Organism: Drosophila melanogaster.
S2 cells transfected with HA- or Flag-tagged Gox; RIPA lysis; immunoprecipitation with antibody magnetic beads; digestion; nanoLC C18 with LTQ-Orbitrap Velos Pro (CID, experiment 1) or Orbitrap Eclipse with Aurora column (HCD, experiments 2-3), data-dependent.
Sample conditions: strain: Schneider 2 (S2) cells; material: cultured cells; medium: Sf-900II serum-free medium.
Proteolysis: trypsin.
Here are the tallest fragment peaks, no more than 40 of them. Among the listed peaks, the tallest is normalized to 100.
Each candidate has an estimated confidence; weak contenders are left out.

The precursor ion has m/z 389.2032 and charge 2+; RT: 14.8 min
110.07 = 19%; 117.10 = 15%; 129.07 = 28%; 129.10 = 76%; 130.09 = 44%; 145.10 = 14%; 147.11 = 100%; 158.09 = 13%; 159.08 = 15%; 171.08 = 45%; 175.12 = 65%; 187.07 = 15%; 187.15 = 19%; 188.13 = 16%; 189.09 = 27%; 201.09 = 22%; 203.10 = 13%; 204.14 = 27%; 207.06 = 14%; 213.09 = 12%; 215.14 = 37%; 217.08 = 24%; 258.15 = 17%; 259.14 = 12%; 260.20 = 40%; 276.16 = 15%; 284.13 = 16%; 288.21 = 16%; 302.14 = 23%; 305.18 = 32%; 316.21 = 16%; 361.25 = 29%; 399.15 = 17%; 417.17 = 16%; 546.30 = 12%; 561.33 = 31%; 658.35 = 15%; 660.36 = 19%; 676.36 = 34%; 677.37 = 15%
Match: TDAETLK (good, 95%)
Modifications: none
Chemical formula: C32H56N8O14
Theoretical neutral mass: 776.3916 Da
Error: +0.3 ppm
Precursor neutral mass: 776.392 Da
Order not fixed by the main ion series: A3-E4
Ion assignments: y(1) 147.11 | y(1)-H2O 129.10 | y(1)-NH3 130.09 | y(2) 260.20 | y(6) 676.36 | y(5) 561.33 | y(3) 361.25 | a(2) 189.09 | b(2) 217.08 | int. AET 302.14 | b(4)-H2O 399.15 | int. AET-H2O 284.13 | b(4) 417.17 | y(6)-H2O 658.35